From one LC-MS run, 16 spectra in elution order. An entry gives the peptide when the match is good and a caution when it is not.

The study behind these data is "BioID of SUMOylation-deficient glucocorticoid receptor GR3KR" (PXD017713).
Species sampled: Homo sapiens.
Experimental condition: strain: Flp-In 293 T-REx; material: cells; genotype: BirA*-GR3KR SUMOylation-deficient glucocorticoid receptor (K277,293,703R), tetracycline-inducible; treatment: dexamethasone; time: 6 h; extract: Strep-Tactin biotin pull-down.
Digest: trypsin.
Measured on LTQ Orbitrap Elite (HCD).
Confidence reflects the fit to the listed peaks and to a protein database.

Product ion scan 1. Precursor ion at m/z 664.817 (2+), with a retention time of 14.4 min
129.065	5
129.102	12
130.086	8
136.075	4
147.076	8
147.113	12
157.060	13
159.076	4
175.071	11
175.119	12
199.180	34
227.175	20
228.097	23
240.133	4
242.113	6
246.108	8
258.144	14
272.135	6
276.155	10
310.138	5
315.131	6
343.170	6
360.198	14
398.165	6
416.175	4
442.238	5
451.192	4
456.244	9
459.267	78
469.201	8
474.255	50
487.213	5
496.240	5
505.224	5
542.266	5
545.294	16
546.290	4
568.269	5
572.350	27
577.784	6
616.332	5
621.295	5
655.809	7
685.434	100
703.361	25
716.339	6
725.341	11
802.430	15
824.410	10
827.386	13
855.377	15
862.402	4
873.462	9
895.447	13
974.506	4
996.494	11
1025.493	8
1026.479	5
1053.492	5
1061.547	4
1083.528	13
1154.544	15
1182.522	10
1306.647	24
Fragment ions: nothing assigned
Sequences that fit: unidentified
Observed mass: 1327.619 Da

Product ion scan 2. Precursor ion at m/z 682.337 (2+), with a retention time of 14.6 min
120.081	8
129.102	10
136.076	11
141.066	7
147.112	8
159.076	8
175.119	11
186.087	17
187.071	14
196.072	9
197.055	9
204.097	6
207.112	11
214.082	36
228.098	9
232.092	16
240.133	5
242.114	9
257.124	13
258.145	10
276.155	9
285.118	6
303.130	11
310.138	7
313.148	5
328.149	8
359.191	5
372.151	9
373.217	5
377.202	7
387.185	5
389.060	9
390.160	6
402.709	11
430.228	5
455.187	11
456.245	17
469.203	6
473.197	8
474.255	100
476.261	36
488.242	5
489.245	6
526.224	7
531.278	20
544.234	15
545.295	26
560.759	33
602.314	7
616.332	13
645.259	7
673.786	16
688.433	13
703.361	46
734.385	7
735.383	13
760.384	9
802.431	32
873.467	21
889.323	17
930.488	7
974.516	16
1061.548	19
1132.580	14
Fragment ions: 147.112 y1 +K, 276.155 y2 +E, 377.202 y3 +T, 474.255 y4 +P, 545.295 y5 +A, 616.332 y6 +A, 703.361 y7 +S, 802.431 y8 +V, 873.467 y9 +A, 974.516 y10 +T, 1061.548 y11 +S, 531.278 y11++, 1132.580 y12 +A, 232.092 b2 +[Carbamidomethyl]-SS, 303.130 b3 +A, 390.160 b4 +S, 129.102 y1-H2O, 258.145 y2-H2O, 359.191 y3-H2O, 456.245 y4-H2O, 214.082 b2-H2O, 285.118 b3-H2O, 372.151 b4-H2O, 473.197 b5-H2O, 544.234 b6-H2O, 204.097 a2, 141.066 internal SA-H2O, 159.076 internal SA, 240.133 internal AAP, 310.138 internal PTE-H2O, 328.149 internal PTE
Sequences that fit:
- [Carbamidomethyl]-SSASTAVSAAPTEK	0.70
- something unlisted	0.30
Observed mass: 1362.659 Da

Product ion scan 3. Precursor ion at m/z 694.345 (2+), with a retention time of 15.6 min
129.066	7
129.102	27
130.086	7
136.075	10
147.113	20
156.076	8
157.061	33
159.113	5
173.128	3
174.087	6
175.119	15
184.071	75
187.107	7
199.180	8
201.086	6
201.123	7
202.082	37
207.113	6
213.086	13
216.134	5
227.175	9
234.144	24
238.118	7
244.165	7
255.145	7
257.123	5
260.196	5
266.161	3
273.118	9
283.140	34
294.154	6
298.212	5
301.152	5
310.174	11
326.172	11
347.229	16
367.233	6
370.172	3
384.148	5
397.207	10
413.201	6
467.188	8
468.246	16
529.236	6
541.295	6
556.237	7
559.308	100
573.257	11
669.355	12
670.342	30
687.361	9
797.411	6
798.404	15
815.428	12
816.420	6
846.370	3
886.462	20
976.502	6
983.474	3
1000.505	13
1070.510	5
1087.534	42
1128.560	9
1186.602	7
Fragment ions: 147.113 y1 +K, 234.144 y2 +S, 347.229 y3 +L, 559.308 y5 +PD, 687.361 y6 +Q, 815.428 y7 +Q, 886.462 y8 +A, 1000.505 y9 +N, 1087.534 y10 +S, 1186.602 y11 +V, 202.082 b2 +[Carbamidomethyl]-GS, 301.152 b3 +V, 573.257 b6 +SNA, 129.102 y1-H2O, 130.086 y1-NH3, 216.134 y2-H2O, 541.295 y5-H2O, 669.355 y6-H2O, 670.342 y6-NH3, 797.411 y7-H2O, 798.404 y7-NH3, 983.474 y9-NH3, 1070.510 y10-NH3, 184.071 b2-H2O, 283.140 b3-H2O, 370.172 b4-H2O, 556.237 b6-NH3, 174.087 a2, 159.113 internal SV-CO, 173.128 internal LS-CO, 187.107 internal SV, 201.123 internal LS, 213.086 internal PD, 257.123 internal QQ, 273.118 internal SNA, 326.172 internal PDL, 413.201 internal PDLS
Sequences that fit:
- [Carbamidomethyl]-GSVSNAQQPDLSK	0.70
- something unlisted	0.30
Observed mass: 1386.675 Da

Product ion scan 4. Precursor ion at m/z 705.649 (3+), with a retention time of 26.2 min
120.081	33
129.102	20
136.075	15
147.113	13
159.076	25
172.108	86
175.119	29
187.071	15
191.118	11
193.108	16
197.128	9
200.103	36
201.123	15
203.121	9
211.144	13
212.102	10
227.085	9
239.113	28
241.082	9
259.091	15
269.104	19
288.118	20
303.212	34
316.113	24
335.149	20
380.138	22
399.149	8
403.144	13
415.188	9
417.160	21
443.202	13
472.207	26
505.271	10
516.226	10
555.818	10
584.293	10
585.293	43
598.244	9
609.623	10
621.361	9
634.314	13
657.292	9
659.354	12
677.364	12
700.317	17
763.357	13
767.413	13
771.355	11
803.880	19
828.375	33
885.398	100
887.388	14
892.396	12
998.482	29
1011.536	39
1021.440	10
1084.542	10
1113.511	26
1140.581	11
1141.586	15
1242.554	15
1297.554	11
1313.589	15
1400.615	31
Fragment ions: 175.119 y1 +R, 335.149 y2 +C[Carbamidomethyl], 472.207 y3 +H, 585.293 y4 +L, 700.317 y5 +D, 771.355 y6 +A, 828.375 y7 +G, 885.398 y8 +G, 443.202 y8++, 998.482 y9 +L, 1113.511 y10 +D, 1242.554 y11 +E, 1313.589 y12 +A, 657.292 y12++, 1400.615 y13 +S, 200.103 b2 +[Carbamidomethyl]-AA, 598.244 b6-H2O, 172.108 a2, 159.076 internal TG, 187.071 internal GE, 241.082 internal EE-H2O, 259.091 internal EE, 288.118 internal TGE, 316.113 internal GEE, 403.144 internal SAED, 417.160 internal TGEE
Sequences that fit:
- [Carbamidomethyl]-AATGEEVSAEDLGGADLHC[Carbamidomethyl]R	0.75
- something unlisted	0.25
Observed mass: 2113.925 Da

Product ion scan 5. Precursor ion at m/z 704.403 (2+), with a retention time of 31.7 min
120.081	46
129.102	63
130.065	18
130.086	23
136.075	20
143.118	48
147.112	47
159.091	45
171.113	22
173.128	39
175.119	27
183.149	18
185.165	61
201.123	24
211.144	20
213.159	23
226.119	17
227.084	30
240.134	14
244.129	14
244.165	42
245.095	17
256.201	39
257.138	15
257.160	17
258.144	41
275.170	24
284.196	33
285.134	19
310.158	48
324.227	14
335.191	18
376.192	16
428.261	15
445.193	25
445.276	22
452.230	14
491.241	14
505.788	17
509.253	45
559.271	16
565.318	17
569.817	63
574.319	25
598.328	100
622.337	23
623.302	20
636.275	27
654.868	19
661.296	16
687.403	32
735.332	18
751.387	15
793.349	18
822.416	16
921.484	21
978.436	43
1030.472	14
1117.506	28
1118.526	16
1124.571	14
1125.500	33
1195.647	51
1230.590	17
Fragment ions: 147.112 y1 +K, 275.170 y2 +Q, 445.276 y4 +AV, 574.319 y5 +E, 687.403 y6 +I, 569.817 y8++ +PK[Biotin], 1195.647 y9 +G, 598.328 y9++, 654.868 y10++ +L, 213.159 b2 +VL, 129.102 y1-H2O, 130.086 y1-NH3, 257.160 y2-H2O, 258.144 y2-NH3, 185.165 a2, 509.253 internal GPK[Biotin], 565.318 internal PK[Biotin]I, 622.337 internal LGPK[Biotin]
Sequences that fit:
- VLGPK[Biotin]IEAVQK	0.90
Monoisotopic mass: 1406.7956 Da
Intensity explained: 39%
Protein's organism: Homo sapiens
Observed mass: 1406.791 Da
Order not fixed by the main ion series: P4-K5, A8-V9

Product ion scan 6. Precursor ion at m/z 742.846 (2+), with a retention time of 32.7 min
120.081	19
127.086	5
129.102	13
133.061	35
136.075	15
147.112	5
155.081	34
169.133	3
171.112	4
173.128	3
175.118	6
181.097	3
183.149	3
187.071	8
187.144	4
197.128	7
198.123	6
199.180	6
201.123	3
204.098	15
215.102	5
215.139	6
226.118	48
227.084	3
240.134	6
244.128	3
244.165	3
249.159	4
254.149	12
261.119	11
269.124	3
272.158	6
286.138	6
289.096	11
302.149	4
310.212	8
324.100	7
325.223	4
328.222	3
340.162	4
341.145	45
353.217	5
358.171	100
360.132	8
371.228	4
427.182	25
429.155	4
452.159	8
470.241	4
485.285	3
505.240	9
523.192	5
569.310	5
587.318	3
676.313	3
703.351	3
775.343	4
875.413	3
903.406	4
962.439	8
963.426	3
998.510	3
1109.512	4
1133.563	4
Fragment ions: 133.061 y1 +N, 204.098 y2 +A, 261.119 y3 +G, 358.171 y4 +P, 505.240 y5 +F, 171.112 b2 +LG, 272.158 b3 +T, 371.228 b4 +V, 187.071 y2-NH3, 340.162 y4-H2O, 341.145 y4-NH3, 254.149 b3-H2O, 353.217 b4-H2O, 676.313 b6-H2O, 875.413 b8-H2O, 962.439 b9-H2O, 963.426 b9-NH3, 1109.512 b10-H2O, 244.165 a3, 127.086 internal PG-CO, 155.081 internal PG, 173.128 internal TV-CO, 201.123 internal TV, 226.118 internal PGA, 289.096 internal C[Carbamidomethyl]Q, 302.149 internal FPG, 324.100 internal YC[Carbamidomethyl], 360.132 internal C[Carbamidomethyl]QA, 452.159 internal YC[Carbamidomethyl]Q, 120.081 immonium F, 136.075 immonium Y
Sequences that fit:
- LGTVYC[Carbamidomethyl]QASFPGAN	0.99
Monoisotopic mass: 1483.6766 Da
Intensity explained: 72%
Protein's organism: Homo sapiens
Observed mass: 1483.677 Da
Order not fixed by the main ion series: L1-G2, Y5-S9

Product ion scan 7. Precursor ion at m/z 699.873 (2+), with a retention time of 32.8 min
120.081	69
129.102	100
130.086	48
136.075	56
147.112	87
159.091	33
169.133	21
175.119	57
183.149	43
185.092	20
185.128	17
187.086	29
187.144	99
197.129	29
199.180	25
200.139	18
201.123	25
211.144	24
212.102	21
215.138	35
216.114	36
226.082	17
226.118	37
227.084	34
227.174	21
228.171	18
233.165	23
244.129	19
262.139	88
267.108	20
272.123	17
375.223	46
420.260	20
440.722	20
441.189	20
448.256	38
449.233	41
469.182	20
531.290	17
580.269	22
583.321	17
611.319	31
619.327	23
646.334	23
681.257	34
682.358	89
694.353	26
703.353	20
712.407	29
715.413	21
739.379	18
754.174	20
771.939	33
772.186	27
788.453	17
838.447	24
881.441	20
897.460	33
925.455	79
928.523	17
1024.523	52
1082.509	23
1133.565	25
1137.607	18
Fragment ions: 147.112 y1 +K, 375.223 y3 +EV, 228.171 b2 +KV, 925.455 b7, 1024.523 b8 +V, 129.102 y1-H2O, 130.086 y1-NH3, 211.144 b2-NH3, 897.460 a7, 441.189 internal VM[Oxidation]H[Carbamidomethyl]
Sequences that fit:
- KVM[Oxidation]H[Carbamidomethyl]LQDVEVK	0.55
- something unlisted	0.45
Observed mass: 1397.731 Da

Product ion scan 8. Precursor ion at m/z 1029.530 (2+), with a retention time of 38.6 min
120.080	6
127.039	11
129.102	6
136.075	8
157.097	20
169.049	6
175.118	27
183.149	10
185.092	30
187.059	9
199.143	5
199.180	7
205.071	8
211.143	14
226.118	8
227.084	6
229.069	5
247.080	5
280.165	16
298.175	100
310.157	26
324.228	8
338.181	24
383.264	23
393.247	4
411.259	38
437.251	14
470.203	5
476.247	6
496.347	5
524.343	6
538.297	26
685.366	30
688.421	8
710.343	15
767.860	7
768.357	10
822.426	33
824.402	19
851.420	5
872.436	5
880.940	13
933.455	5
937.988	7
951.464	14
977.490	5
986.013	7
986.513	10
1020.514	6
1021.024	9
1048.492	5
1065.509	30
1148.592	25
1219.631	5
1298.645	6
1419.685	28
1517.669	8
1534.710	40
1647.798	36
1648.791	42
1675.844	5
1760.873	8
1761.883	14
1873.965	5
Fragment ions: 175.118 y1 +R, 338.181 y2 +Y, 437.251 y3 +V, 538.297 y4 +T, 685.366 y5 +F, 822.426 y6 +H, 951.464 y7 +E, 1065.509 y8 +N, 1419.685 y9 +K[Biotin], 710.343 y9++, 1534.710 y10 +D, 767.860 y10++, 1647.798 y11 +I, 824.402 y11++, 1760.873 y12 +I, 880.940 y12++, 1873.965 y13 +L, 986.013 y14++ +P, 185.092 b2 +SP, 298.175 b3 +L, 411.259 b4 +I, 524.343 b5 +I, 933.455 y7-H2O, 1048.492 y8-NH3, 1517.669 y10-NH3, 872.436 y12-NH3++, 977.490 y14-NH3++, 280.165 b3-H2O, 393.247 b4-H2O, 157.097 a2, 383.264 a4, 496.347 a5, 1020.514 precursor-H2O++, 183.149 internal PL-CO, 211.143 internal PL, 324.228 internal PLI, 470.203 internal DK[Biotin], 120.080 immonium F, 136.075 immonium Y, 768.357 y10++ M+1, 986.513 y14++ M+1, 1021.024 precursor-H2O++ M+1, 1648.791 y11 M+1, 1761.883 y12 M+1
Sequences that fit:
- SPLIIDK[Biotin]NEHFTVYR	0.90
Monoisotopic mass: 2057.0404 Da
Intensity explained: 83%
Protein's organism: Homo sapiens
Observed mass: 2057.045 Da
Order not fixed by the main ion series: none

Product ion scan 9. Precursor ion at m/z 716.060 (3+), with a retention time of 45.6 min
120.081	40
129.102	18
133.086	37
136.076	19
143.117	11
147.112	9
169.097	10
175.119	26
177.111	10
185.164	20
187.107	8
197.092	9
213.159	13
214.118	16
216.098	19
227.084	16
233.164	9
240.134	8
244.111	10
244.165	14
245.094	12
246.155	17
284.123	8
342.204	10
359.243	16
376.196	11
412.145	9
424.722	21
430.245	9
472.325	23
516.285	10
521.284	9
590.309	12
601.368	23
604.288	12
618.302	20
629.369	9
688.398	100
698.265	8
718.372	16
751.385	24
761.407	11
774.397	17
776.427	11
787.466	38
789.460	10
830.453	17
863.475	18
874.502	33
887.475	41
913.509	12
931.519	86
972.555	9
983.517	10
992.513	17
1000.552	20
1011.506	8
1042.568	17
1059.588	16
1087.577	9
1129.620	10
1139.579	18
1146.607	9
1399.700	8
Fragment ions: 175.119 y1 +R, 246.155 y2 +A, 359.243 y3 +L, 472.325 y4 +I, 601.368 y5 +E, 688.398 y6 +S, 787.466 y7 +V, 874.502 y8 +S, 931.519 y9 +G, 1059.588 y10 +Q, 1146.607 y11 +S, 618.302 b5, 830.453 b7 +VL, 887.475 b8 +G, 1000.552 b9 +L, 913.509 y9-H2O, 521.284 y10-H2O++, 233.164 a2, 590.309 a5, 169.097 internal SV-H2O, 185.164 internal VL-CO, 187.107 internal SV, 213.159 internal VL, 216.098 internal SQ, 120.081 immonium F, 136.076 immonium Y
Sequences that fit:
- IFGHYVLGLSQGSVSEILAR	0.99
Monoisotopic mass: 2145.1582 Da
Intensity explained: 57%
Protein's organism: Homo sapiens
Observed mass: 2145.158 Da
Order not fixed by the main ion series: I1-Y5, V6-L7

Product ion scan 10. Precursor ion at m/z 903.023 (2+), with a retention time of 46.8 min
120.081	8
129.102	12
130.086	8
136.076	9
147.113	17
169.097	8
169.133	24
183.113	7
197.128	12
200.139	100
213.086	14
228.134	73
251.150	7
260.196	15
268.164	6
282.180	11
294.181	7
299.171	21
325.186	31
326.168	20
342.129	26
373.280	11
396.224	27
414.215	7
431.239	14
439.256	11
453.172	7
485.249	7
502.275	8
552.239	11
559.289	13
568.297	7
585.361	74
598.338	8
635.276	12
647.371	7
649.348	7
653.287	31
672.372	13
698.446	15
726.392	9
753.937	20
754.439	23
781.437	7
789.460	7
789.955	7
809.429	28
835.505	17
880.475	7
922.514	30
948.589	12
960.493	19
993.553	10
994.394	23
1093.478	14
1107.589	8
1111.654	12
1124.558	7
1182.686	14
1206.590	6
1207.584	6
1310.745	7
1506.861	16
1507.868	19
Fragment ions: 147.113 y1 +K, 260.196 y2 +I, 373.280 y3 +I, 585.361 y5 +PD, 698.446 y6 +I, 835.505 y7 +H, 948.589 y8 +L, 1111.654 y9 +Y, 1182.686 y10 +A, 1310.745 y11 +Q, 1506.861 y13 +PV, 753.937 y13++, 789.460 y14++ +A, 228.134 b2 +[Carbamidomethyl]-GL, 299.171 b3 +A, 396.224 b4 +P, 1107.589 b10, 129.102 y1-H2O, 130.086 y1-NH3, 200.139 a2, 169.097 internal AP, 169.133 internal PV-CO, 197.128 internal PV, 213.086 internal PD, 251.150 internal LH, 268.164 internal APV, 282.180 internal LAP, 325.186 internal PVQ, 414.215 internal YLH, 439.256 internal IPDI, 485.249 internal AYLH, 559.289 internal PVQAY, 672.372 internal PVQAYL, 136.076 immonium Y, 754.439 y13++ M+1, 789.955 y14++ M+1, 1507.868 y13 M+1
Sequences that fit:
- [Carbamidomethyl]-GLAPVQAYLHIPDIIK	0.70
- something unlisted	0.30
Observed mass: 1804.031 Da

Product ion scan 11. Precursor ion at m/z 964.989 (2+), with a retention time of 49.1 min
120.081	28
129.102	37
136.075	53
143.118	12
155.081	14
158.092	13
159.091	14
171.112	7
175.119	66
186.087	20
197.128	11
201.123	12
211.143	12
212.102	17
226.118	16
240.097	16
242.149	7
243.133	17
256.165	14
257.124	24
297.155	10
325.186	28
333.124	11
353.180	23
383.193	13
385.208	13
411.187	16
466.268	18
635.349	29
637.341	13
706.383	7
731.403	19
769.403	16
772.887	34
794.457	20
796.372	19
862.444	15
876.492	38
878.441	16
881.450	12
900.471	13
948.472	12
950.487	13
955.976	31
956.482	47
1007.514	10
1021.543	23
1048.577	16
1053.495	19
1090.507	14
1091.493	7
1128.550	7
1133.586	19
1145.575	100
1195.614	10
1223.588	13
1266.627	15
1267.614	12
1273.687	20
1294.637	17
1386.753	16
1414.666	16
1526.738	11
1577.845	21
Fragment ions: nothing assigned
Sequences that fit: unidentified
Observed mass: 1927.963 Da

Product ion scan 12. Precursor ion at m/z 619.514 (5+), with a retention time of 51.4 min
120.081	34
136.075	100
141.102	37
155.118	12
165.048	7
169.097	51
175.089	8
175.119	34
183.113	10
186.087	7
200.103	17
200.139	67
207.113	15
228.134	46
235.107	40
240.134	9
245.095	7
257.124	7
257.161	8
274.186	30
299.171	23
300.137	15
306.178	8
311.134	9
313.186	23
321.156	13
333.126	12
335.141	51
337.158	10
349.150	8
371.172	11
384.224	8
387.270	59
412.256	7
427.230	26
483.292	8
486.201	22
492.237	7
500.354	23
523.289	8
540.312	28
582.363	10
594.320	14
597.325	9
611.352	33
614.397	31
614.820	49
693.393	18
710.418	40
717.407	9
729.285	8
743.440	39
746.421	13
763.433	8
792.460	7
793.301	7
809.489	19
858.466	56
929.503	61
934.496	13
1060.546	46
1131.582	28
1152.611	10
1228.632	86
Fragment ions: 175.119 y1 +R, 274.186 y2 +V, 387.270 y3 +I, 500.354 y4 +I, 614.397 y5 +N, 743.440 y6 +E, 858.466 y7 +D, 929.503 y8 +A, 1060.546 y9 +M, 1131.582 y10 +A, 1228.632 y11 +P, 614.820 y11++, 228.134 b2 +NI, 299.171 b3 +A, 427.230 b4 +Q, 540.312 b5 +I, 611.352 b6 +A, 710.418 b7 +V, 809.489 b8 +V, 257.161 y2-NH3, 523.289 b5-NH3, 594.320 b6-NH3, 693.393 b7-NH3, 792.460 b8-NH3, 200.139 a2, 141.102 internal PA-CO, 169.097 internal PA, 186.087 internal AGG, 200.103 internal AQ, 207.113 internal AY-CO, 235.107 internal AY, 257.124 internal AGGA, 300.137 internal PAM, 313.186 internal IAQ, 349.150 internal GGAY, 371.172 internal PAMA, 384.224 internal AQIA, 412.256 internal QIAV, 486.201 internal PAMAD, 136.075 immonium Y
Sequences that fit:
- NIAQIAVVMGSC[Carbamidomethyl]TAGGAYVPAMADENIIVR with an M+2 precursor	0.99
Monoisotopic mass: 3090.5300 Da
Intensity explained: 81%
Protein's organism: Homo sapiens
Observed mass: 3092.534 Da (M+2 peak)
Order not fixed by the main ion series: N1-I2, M9-V19

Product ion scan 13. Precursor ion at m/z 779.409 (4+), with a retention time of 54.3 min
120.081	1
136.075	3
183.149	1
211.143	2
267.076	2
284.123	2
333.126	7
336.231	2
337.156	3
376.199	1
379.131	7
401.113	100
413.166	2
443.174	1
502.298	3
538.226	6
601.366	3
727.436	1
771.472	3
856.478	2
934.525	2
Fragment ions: 502.298 y5, 601.366 y6 +V, 771.472 y8 +GI, 727.436 b6, 856.478 b7 +E, 120.081 immonium F, 136.075 immonium Y
Sequences that fit:
- [Carbamidomethyl]-KLDVTIEPSEEPLFPADELYGIVGANLK	0.35
- something unlisted	0.65
Observed mass: 3113.607 Da

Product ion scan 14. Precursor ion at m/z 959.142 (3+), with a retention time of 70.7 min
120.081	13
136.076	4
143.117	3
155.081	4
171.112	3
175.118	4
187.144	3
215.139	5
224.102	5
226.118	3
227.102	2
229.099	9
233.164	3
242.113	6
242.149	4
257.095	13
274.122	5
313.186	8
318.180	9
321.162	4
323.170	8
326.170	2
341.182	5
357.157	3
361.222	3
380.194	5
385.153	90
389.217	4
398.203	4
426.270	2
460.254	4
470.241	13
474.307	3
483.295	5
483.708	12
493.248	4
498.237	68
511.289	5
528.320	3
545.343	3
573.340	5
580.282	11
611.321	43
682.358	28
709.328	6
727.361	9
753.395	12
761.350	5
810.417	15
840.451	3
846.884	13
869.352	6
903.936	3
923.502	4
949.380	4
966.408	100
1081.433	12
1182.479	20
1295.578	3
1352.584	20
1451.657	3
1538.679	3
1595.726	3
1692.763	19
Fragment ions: 175.118 y1 +R, 493.248 y4 +GNF, 580.282 y5 +S, 709.328 y6 +E, 869.352 y7 +C[Carbamidomethyl], 966.408 y8 +P, 483.708 y8++, 1081.433 y9 +D, 1182.479 y10 +T, 1352.584 y12 +GI, 1451.657 y13 +V, 1538.679 y14 +S, 1692.763 y16 +PG, 846.884 y16++, 257.095 b2 +C[Pyro-carbamidomethyl]L, 385.153 b3 +Q, 498.237 b4 +I, 611.321 b5 +L, 682.358 b6 +A, 753.395 b7 +A, 810.417 b8 +G, 923.502 b9 +L, 949.380 y8-NH3, 229.099 a2, 357.157 a3, 470.241 a4, 143.117 internal GL-CO, 155.081 internal PG, 171.112 internal GL, 187.144 internal IT-CO, 215.139 internal IT, 224.102 internal PGS-H2O, 242.113 internal PGS, 242.149 internal LQ, 313.186 internal LAAG, 318.180 internal GLF, 341.182 internal PGSV, 389.217 internal AGLF, 398.203 internal PGSVG, 426.270 internal QILA, 511.289 internal PGSVGI, 120.081 immonium F
Sequences that fit:
- C[Pyro-carbamidomethyl]LQILAAGLFLPGSVGITDPC[Carbamidomethyl]ESGNFR	0.75
- something unlisted	0.25
Observed mass: 2874.404 Da

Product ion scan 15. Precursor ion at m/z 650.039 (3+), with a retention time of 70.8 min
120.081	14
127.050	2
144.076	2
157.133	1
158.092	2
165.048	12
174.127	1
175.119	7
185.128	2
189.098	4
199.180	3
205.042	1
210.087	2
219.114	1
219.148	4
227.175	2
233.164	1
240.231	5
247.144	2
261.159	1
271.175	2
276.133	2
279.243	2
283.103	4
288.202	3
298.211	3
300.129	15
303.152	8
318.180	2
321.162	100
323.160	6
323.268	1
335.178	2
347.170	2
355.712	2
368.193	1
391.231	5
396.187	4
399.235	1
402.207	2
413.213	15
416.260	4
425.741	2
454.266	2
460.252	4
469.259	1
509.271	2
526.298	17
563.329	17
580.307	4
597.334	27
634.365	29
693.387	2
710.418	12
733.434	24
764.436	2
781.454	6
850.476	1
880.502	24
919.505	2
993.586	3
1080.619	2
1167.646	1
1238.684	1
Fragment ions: 175.119 y1 +R, 288.202 y2 +L, 416.260 y3 +Q, 563.329 y4 +F, 634.365 y5 +A, 733.434 y6 +V, 880.502 y7 +F, 993.586 y8 +L, 1080.619 y9 +S, 1167.646 y10 +S, 1238.684 y11 +A, 300.129 b2 +[Carbamidomethyl]-NQ, 413.213 b3 +L, 526.298 b4 +L, 597.334 b5 +A, 710.418 b6 +I, 781.454 b7 +A, 158.092 y1-NH3, 271.175 y2-NH3, 399.235 y3-NH3, 283.103 b2-NH3, 396.187 b3-NH3, 509.271 b4-NH3, 580.307 b5-NH3, 693.387 b6-NH3, 850.476 b8-H2O, 144.076 a1, 157.133 internal LA-CO, 185.128 internal LA, 199.180 internal LL-CO, 219.114 internal AF, 219.148 internal FV-CO, 227.175 internal LL, 233.164 internal LF-CO, 247.144 internal FV, 261.159 internal LF, 276.133 internal FQ, 298.211 internal LLA, 318.180 internal FVA, 347.170 internal AFQ, 460.252 internal AFQL, 120.081 immonium F
Sequences that fit:
- [Carbamidomethyl]-NQLLAIASSLFVAFQLR	0.65
- something unlisted	0.35
Observed mass: 1947.095 Da

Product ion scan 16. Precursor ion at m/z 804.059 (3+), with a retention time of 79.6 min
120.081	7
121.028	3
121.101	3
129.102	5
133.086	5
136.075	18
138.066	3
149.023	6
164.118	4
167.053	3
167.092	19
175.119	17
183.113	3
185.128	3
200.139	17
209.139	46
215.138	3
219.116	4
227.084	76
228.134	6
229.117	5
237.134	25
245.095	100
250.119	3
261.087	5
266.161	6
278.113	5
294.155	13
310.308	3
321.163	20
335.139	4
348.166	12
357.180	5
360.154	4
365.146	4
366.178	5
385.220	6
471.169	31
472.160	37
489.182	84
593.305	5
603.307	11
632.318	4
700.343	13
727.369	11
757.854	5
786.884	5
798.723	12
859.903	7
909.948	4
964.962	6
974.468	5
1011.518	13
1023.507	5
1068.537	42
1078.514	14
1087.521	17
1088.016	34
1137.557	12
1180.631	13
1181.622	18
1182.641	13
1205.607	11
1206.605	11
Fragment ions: 175.119 y1 +R, 727.369 y5, 1011.518 y8 +NAV, 1068.537 y9 +G, 1205.607 y10 +H, 603.307 y10++, 757.854 y12++ +DH[Carbamidomethyl], 859.903 y14++ +FG, 1087.521 y18++, 237.134 b2 +HV, 366.178 b3 +E, 593.305 b5 +VQ, 700.343 b12++, 964.962 y16-NH3++, 1078.514 y18-H2O++, 348.166 b3-H2O, 209.139 a2, 120.081 immonium F, 136.075 immonium Y, 1088.016 y18++ M+1, 1206.605 y10 M+1
Sequences that fit:
- HVEVQVFGDH[Carbamidomethyl]HGNAVYLFER	0.75
- something unlisted	0.25
Observed mass: 2409.155 Da